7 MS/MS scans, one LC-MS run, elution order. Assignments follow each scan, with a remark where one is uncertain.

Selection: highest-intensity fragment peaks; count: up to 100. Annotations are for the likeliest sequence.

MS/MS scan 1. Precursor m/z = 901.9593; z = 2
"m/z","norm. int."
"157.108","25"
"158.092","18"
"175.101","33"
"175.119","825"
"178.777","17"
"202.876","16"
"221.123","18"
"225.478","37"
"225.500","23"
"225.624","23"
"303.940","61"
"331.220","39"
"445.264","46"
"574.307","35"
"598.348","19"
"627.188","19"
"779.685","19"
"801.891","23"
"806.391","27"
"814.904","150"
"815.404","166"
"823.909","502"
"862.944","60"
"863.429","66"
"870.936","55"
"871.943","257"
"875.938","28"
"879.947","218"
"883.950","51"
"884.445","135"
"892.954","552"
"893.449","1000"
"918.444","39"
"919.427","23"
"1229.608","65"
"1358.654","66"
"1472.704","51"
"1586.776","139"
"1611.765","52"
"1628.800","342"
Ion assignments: y1 = 175.119; y2 = 331.220; y3 = 445.264; y4 = 574.307; y7 = 918.444; y14^2+ = 823.909; b11 = 1229.608; b12 = 1358.654; b13 = 1472.704; b14 = 1628.800; b14^2+ = 814.904; y1-H2O = 157.108; y1-NH3 = 158.092; b14-NH3 = 1611.765; b14-NH3^2+ = 806.391; parent-H2O^2+ = 892.954; parent-NH3^2+ = 893.449; b14^2+ isotope = 815.404
Proposed peptides:
* RLQSIGTENTEENRR, 90%
Monoisotopic mass: 1801.9031 Da | Precursor mass error: +0.5 ppm | Residues the ladder does not order: L2-E8, N9-E11

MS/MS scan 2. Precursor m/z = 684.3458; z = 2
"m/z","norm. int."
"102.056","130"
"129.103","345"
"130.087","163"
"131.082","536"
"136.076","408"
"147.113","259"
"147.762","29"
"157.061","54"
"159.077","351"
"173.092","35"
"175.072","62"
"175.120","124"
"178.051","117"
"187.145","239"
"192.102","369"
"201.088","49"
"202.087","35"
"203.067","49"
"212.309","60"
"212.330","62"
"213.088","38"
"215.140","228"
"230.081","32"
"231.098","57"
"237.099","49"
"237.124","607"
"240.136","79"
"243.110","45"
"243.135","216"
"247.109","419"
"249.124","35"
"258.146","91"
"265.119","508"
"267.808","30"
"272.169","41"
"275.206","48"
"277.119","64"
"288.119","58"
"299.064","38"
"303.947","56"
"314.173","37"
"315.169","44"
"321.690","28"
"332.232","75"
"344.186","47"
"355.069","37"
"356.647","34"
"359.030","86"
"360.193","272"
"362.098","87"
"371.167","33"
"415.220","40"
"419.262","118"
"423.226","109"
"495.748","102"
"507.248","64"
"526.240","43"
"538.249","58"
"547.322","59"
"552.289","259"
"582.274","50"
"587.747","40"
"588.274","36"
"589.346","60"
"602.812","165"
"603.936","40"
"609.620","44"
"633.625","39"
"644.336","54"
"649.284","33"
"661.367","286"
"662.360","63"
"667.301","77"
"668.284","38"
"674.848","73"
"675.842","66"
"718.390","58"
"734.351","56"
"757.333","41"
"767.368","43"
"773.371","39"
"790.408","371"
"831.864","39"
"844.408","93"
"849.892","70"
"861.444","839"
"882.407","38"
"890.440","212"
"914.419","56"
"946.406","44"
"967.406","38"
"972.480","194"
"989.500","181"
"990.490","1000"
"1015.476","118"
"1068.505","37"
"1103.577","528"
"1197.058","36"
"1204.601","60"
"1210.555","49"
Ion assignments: y1 = 147.113; y2 = 275.206; y3 = 332.232; y4 = 419.262; y5 = 547.322; y6 = 661.367; y7 = 790.408; y8 = 861.444; y9 = 990.490; y9^2+ = 495.748; y10 = 1103.577; y10^2+ = 552.289; y11^2+ = 602.812; b2 = 265.119; b4 = 507.248; y1-H2O = 129.103; y1-NH3 = 130.087; y6-NH3 = 644.336; y7-NH3 = 773.371; y8-NH3 = 844.408; y9-H2O = 972.480; b2-H2O = 247.109; b3-H2O = 360.193; a2 = 237.124; int(EA-CO) = 173.092; int(TI-CO) = 187.145; int(EA) = 201.088; int(TI) = 215.140; int(NQ) = 243.110; int(IE) = 243.135; int(IEA) = 314.173; int(TIE) = 344.186; int(TIEA) = 415.220; E immonium = 102.056; Y immonium = 136.076
Proposed peptides:
* YTIEAENQSGKK, 99%
Monoisotopic mass: 1366.6729 Da | Precursor mass error: +3.1 ppm | From protein: Titin (Ttn, A2ASS6) | Protein positions: 31304-31315 | Species: Mus musculus | Residues the ladder does not order: none

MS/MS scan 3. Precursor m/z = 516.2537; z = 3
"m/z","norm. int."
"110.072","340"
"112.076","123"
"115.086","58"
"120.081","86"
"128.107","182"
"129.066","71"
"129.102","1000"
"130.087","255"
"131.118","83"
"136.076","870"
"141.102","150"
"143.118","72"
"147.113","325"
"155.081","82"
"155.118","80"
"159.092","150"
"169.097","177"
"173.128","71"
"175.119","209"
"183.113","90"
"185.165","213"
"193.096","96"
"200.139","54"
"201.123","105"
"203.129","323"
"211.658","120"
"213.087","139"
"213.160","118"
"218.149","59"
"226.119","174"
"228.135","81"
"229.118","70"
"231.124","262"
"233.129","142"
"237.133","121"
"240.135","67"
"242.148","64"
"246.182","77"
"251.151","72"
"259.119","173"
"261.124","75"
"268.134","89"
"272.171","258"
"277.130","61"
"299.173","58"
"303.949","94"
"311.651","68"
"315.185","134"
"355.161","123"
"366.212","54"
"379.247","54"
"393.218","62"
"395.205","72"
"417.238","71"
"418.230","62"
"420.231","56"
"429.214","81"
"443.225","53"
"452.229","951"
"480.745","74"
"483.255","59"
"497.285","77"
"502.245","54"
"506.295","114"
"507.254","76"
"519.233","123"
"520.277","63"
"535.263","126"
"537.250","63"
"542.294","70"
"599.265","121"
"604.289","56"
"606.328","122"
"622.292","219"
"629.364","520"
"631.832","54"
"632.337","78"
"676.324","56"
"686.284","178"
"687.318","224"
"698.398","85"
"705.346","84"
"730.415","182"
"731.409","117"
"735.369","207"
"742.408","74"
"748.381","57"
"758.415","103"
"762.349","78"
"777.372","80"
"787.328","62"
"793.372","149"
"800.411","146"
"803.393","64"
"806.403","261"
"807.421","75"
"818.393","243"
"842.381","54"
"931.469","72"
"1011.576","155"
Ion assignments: y1 = 175.119; y3 = 395.205; y4 = 452.229; y5 = 599.265; y6 = 686.284; b3 = 379.247; b6 = 698.398; y5-CH4SO = 535.263; y6-CH4SO = 622.292; y8-CH4SO = 842.381; b8-NH3 = 931.469; H immonium = 110.072; Y immonium = 136.076
Proposed peptides:
* KIHVYGYSM[Oxidation]GYGR, 99%
Monoisotopic mass: 1545.7398 Da | Precursor mass error: -0.4 ppm | From protein: 14 kDa phosphohistidine phosphatase (Phpt1, Q9DAK9) | Protein positions: 86-98 | Species: Mus musculus | Residues the ladder does not order: K1-H3, V4-G6, Y11-G12

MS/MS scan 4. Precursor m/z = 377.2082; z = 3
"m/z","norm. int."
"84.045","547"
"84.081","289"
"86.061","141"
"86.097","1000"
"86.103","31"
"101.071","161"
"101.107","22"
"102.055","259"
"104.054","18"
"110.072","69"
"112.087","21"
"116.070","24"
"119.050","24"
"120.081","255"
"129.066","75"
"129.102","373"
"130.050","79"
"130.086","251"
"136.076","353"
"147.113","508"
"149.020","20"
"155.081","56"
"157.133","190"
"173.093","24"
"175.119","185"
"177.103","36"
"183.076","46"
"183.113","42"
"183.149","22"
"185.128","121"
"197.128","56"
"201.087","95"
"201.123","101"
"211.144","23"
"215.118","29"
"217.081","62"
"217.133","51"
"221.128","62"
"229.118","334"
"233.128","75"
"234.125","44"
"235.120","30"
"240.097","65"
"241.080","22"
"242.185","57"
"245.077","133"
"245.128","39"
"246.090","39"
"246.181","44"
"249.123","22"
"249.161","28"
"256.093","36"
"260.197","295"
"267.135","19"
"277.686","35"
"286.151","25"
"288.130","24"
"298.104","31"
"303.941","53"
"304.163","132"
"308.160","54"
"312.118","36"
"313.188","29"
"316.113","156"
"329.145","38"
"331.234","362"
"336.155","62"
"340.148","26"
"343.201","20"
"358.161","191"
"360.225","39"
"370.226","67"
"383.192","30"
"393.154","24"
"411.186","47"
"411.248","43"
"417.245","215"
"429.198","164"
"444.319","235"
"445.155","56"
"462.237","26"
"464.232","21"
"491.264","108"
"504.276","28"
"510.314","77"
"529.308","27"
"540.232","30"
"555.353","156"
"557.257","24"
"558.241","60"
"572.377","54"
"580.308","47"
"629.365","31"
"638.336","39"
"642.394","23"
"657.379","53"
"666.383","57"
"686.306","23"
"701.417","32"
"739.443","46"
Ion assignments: y1 = 147.113; y2 = 260.197; y3 = 331.234; y4 = 444.319; y5 = 572.377; y6 = 701.417; b2 = 229.118; b3 = 358.161; b4 = 429.198; b5 = 558.241; b6 = 686.306; y1-H2O = 129.102; y1-NH3 = 130.086; y2-H2O = 242.185; y5-NH3 = 555.353; b3-H2O = 340.148; b4-H2O = 411.186; b5-H2O = 540.232; a2 = 201.123; int(DEA-H2O) = 298.104; int(QLA) = 313.188; int(DEA) = 316.113; int(AEQ) = 329.145; int(DEAE) = 445.155; E-H2O immonium = 84.045; K-NH3 immonium = 84.081; L/I immonium = 86.097; Q immonium = 101.071; K immonium = 101.107; E immonium = 102.055
Proposed peptides:
* LDEAEQLALK, 50%
* LDEAEQIALK, 50%
I/L variants: identical fragment masses.

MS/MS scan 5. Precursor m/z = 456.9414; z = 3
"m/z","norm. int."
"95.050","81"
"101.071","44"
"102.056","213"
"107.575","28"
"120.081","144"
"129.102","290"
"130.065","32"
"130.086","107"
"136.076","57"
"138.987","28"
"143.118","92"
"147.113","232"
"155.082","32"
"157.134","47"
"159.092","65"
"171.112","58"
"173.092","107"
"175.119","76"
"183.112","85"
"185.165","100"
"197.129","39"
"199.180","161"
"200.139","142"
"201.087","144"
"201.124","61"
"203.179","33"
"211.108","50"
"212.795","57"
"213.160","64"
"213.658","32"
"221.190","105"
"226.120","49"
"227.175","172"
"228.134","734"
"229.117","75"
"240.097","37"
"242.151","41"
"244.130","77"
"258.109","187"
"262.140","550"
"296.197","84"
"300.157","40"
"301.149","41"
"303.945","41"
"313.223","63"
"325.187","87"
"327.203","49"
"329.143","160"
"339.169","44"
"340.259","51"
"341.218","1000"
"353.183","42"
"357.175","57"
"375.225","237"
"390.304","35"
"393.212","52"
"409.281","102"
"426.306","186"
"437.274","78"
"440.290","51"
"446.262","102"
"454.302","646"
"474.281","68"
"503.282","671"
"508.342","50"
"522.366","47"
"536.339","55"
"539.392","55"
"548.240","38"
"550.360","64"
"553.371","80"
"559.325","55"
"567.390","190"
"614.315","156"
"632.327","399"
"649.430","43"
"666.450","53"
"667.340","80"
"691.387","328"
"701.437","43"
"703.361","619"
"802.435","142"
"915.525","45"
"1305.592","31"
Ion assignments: y1 = 147.113; y2 = 262.140; y3 = 375.225; y4 = 446.262; y5 = 503.282; y6 = 632.327; y7 = 703.361; y8 = 802.435; y9 = 915.525; b2 = 228.134; b3 = 341.218; b4 = 454.302; b5 = 567.390; b6 = 666.450; y1-H2O = 129.102; y1-NH3 = 130.086; y2-H2O = 244.130; y6-H2O = 614.315; b2-NH3 = 211.108; b4-NH3 = 437.274; b5-NH3 = 550.360; b6-NH3 = 649.430; a2 = 200.139; a3 = 313.223; a4 = 426.306; a5 = 539.392; int(VA-CO) = 143.118; int(VA) = 171.112; int(AE-CO) = 173.092; int(IV-CO) = 185.165; int(II-CO) = 199.180; int(AE) = 201.087; int(ID-CO) = 201.124; int(IV) = 213.160; int(II) = 227.175; int(ID) = 229.117; int(AEG-H2O) = 240.097; int(GAI) = 242.151; int(AEG) = 258.109; int(VAE) = 300.157; int(AEGA) = 329.143; int(III) = 340.259; int(VAEG) = 357.175; E immonium = 102.056
Proposed peptides:
* LNIIIVAEGAIDK, 99%
Monoisotopic mass: 1367.8024 Da | Precursor mass error: -0.0 ppm | From protein: ATP-dependent 6-phosphofructokinase, muscle type (Pfkm, P47857) | Protein positions: 257-269 | Species: Mus musculus | Residues the ladder does not order: L1-N2

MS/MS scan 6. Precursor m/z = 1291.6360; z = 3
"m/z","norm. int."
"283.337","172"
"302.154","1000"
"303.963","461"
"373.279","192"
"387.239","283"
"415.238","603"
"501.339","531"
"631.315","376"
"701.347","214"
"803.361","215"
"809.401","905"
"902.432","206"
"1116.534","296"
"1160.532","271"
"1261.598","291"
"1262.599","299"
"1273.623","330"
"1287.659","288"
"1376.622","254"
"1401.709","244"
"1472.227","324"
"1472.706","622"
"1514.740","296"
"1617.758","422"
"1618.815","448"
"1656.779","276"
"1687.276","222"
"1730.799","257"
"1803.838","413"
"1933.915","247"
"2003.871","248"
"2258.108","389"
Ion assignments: y3 = 373.279; y4 = 501.339; y10 = 1261.598; y10^2+ = 631.315; y11 = 1376.622; y14^2+ = 809.401; y16 = 1803.838; y16^2+ = 902.432; b3 = 302.154; b4 = 415.238; b10 = 1160.532; b11 = 1273.623; b12 = 1401.709; b12^2+ = 701.347; y10 isotope = 1262.599
Proposed peptides:
* MVALMQEKNDLQLQVQAEADGLADAEERC[Carbamidomethyl]DQLIK, 90%
Monoisotopic mass: 3871.8754 Da | Precursor mass error: +2.8 ppm | From protein: Myosin-4 (Myh4, Q5SX39) | Protein positions: 881-914 | Species: Mus musculus | Residues the ladder does not order: M1-A3, M5-D10, L13-E18, A19-D20, G21-A23, A25-D30, L32-K34

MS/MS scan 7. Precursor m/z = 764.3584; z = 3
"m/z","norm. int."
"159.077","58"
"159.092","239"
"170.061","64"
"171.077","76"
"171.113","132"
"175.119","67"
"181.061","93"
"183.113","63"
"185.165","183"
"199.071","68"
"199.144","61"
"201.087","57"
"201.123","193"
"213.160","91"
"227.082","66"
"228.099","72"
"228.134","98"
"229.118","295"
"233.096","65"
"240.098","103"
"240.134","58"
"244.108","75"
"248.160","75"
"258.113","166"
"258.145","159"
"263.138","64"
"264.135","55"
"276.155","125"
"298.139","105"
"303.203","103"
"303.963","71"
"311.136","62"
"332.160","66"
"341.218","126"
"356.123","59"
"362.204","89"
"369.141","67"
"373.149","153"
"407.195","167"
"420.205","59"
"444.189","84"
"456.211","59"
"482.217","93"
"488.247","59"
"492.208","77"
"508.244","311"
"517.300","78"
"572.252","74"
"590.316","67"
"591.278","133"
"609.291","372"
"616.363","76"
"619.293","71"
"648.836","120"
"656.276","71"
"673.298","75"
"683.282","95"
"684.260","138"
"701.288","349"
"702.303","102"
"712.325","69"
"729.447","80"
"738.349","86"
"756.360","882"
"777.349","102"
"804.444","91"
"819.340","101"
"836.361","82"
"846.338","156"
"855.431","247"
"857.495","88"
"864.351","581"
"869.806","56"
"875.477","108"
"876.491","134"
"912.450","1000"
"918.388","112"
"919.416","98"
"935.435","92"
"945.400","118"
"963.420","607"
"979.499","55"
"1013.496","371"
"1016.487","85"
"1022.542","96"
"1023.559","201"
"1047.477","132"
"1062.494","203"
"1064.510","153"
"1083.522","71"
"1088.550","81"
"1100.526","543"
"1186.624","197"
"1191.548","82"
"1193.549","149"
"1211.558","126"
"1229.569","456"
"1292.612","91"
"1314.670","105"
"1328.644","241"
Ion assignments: y2 = 276.155; y3 = 407.195; y4 = 508.244; y5 = 609.291; y6 = 756.360; y7 = 855.431; y8 = 912.450; y9 = 1013.496; y10 = 1100.526; y11 = 1229.569; y12 = 1328.644; b2 = 244.108; b3 = 373.149; b4 = 444.189; b6 = 572.252; b7 = 701.288; b8 = 864.351; b9 = 963.420; b10 = 1062.494; y2-H2O = 258.145; y5-H2O = 591.278; y6-H2O = 738.349; y11-H2O = 1211.558; b7-H2O = 683.282; b8-H2O = 846.338; b9-H2O = 945.400; a7 = 673.298; a8 = 836.361; int(TG) = 159.077; int(VV) = 199.144; int(EA) = 201.087; int(VE-CO) = 201.123; int(VE) = 229.118; int(TM) = 233.096; int(YV) = 263.138; W immonium = 159.092
Proposed peptides:
* WGEAGAEYVVESTGVFTTMEK, 99%
Monoisotopic mass: 2290.0464 Da | Precursor mass error: +3.1 ppm | Residues the ladder does not order: W1-G2, G5-A6, E20-K21

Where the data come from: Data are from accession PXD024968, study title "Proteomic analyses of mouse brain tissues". Species sampled: Mus musculus. Enzymatic digestion was performed using trypsin. Note that the data were acquired on Q Exactive HF with HCD fragmentation.